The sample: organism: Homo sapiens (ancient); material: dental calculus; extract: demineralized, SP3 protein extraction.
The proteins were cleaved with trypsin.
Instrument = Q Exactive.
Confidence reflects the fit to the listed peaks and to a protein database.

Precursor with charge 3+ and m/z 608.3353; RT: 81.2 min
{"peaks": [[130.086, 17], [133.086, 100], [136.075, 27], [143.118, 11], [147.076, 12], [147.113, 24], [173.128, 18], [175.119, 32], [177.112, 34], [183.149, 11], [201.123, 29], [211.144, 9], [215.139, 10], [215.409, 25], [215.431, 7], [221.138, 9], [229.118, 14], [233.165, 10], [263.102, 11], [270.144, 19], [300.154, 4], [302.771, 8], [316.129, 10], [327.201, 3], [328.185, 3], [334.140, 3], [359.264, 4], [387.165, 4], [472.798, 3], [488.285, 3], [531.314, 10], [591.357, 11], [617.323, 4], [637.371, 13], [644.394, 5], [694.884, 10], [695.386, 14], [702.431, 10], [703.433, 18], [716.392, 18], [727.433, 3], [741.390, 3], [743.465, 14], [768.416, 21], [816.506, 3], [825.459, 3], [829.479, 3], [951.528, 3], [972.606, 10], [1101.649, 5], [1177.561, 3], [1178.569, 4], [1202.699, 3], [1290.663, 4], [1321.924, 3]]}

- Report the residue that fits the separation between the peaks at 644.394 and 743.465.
  The distance between the peaks is 99.071, which fits the residue mass of valine (V), 99.068.

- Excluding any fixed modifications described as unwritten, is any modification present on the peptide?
  Modifications to report: none.

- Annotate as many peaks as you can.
    147.11 y(1)
  359.26 y(3)
  531.31 y(5)
  644.39 y(6)
  743.47 y(7)
  972.61 y(9)
  1101.65 y(10)
  1202.70 y(11)
  637.37 y(12)(2+)
  694.88 y(13)(2+)
  768.42 y(14)(2+)
  130.09 y(1)-NH3
  270.14 b(3)-H2O
  147.08 a(2)
  328.19 int. DLV
  334.14 int. FDA
  695.39 y(13)(2+) iso1

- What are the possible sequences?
    SSIFDATETKVIGDLVK (confidence 0.99)

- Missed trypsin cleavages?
  1 in total, after K10.

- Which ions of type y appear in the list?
  y1, y3, y5, y6, y7, y9, y10, y11, y12, y13 and y14.

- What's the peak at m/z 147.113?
  m/z 147.113 = y(1); the last residue (K), charge 1+.